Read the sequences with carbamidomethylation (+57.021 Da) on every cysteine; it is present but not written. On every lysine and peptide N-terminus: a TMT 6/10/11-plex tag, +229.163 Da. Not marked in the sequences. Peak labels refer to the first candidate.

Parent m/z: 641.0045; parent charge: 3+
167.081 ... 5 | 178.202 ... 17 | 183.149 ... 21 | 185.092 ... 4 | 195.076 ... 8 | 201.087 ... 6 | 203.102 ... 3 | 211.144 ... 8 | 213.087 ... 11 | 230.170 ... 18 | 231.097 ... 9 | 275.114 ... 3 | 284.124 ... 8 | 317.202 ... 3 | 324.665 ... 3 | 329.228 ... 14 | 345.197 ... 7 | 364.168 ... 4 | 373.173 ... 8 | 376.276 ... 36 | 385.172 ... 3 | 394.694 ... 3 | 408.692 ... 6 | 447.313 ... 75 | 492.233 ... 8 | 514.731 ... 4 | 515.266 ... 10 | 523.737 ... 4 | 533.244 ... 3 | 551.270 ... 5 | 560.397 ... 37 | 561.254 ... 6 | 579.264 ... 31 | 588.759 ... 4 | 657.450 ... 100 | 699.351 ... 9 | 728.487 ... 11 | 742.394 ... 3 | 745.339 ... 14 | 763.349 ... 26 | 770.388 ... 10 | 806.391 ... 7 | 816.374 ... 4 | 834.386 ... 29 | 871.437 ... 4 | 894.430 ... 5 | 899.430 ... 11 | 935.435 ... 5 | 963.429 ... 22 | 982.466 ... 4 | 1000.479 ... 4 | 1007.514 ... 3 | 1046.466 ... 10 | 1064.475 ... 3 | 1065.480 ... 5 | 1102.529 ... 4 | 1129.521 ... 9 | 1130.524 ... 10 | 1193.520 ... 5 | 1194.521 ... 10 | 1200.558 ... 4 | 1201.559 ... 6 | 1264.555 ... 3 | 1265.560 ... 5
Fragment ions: 167.081 internal SP-H2O; 183.149 internal PL-CO; 185.092 internal SP; 201.087 internal AE; 203.102 internal ET-CO; 211.144 internal PL; 213.087 internal ET-H2O; 230.170 intact tag; 231.097 internal ET; 317.202 a(1)+; 329.228 y(4)++; 345.197 b(1)+; 376.276 y(1)+; 385.172 internal PSAE; 447.313 y(2)+; 492.233 b(2)+; 515.266 b(3)-CH4SO+; 551.270 a(3)+; 560.397 y(3)+; 561.254 b(3)-H2O+; 579.264 b(3)+; 657.450 y(4)+; 699.351 b(5)-CH4SO+; 728.487 y(5)+; 745.339 b(5)-H2O+; 763.349 b(5)+; 770.388 b(6)-CH4SO+; 806.391 a(6)+; 816.374 b(6)-H2O+; 834.386 b(6)+; 899.430 b(7)-CH4SO+; 935.435 a(7)+; 963.429 b(7)+; 1000.479 b(8)-CH4SO+; 1046.466 b(8)-H2O+; 1064.475 b(8)+; 1129.521 b(9)-CH4SO+; 1130.524 b(9)-CH4SO+ iso1; 1193.520 b(9)+; 1200.558 b(10)-CH4SO+; 1201.559 b(10)-CH4SO+ iso1; 1264.555 b(10)+; 1265.560 b(10)+ iso1
Leading candidate: DM[Oxidation]SPSAETEAPLAK
Match confidence: confident, 99%
Competing matches: none in contention
Modified residues: oxidation on M2 | Error: +0.0 ppm | From protein: Microtubule-associated protein 4 (Map4, P27546) | Taxon: Mus musculus | Precursor neutral mass: 1919.992 Da | Stretches of unproven order: P4-S5

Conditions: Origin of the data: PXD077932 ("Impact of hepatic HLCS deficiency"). The sample was obtained from Mus musculus. Sample conditions: run type: fraction series; material: liver; genotype: Hlcs floxed; time: 24 h fasted; tmt mix: eGFP-injected control and iCre-injected Hlcs liver knockout; fraction: 22. Digest: trypsin. The fragmentation method was HCD, and the measurements were made on Orbitrap Fusion Lumos.